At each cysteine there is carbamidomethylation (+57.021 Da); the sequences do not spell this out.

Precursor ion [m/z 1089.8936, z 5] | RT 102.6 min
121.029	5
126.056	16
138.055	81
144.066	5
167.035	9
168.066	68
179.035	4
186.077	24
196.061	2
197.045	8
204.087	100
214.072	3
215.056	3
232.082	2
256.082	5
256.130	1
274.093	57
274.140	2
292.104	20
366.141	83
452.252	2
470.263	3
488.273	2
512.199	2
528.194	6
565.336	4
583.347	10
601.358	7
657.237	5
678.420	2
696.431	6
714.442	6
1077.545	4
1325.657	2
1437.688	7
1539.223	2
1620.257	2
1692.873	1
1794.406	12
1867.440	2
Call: unknown

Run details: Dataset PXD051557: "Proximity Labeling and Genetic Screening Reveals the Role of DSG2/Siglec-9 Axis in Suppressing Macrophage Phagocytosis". The analysed material came from Homo sapiens. Conditions of this sample: strain: A375 melanoma cell line; material: cells; extract: streptavidin enrichment of biotinylated proteins. Digestion protease: trypsin. Precursors were fragmented using HCD; instrument: Q Exactive.